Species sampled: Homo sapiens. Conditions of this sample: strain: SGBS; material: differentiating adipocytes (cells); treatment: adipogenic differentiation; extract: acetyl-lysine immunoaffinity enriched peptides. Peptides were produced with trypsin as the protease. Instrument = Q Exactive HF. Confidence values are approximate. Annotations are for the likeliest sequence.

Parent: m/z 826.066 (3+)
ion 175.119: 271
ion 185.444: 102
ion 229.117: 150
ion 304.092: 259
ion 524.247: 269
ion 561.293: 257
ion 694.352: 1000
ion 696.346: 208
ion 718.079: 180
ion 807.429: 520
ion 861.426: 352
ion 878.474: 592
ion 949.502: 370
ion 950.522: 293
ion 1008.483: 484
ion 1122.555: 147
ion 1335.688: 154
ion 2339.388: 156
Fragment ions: 175.119 is y1 +R | 524.247 is y4 +AYD | 694.352 is y6 +GL | 807.429 is y7 +L | 878.474 is y8 +A | 949.502 is y9 +A | 861.426 is b7 | 1008.483 is b8 +F | 561.293 is b9++ +I | 696.346 is b6-H2O | 229.117 is int(ID)
Candidate peptides:
1. HINFTTFFIDC[Carbamidomethyl]MAALGLAYDR (highly likely, 90%)
Modifications: carbamidomethylation on C11 | Monoisotopic mass: 2475.1715 Da | Intensity explained: 78% | Cleavages seen: 9 of 20 | Protein: Stearoyl-CoA desaturase (SCD, O00767) | Measured neutral mass: 2475.176 Da | Stretches of unproven order: H1-F7, D10-M12, G16-L17, A18-D20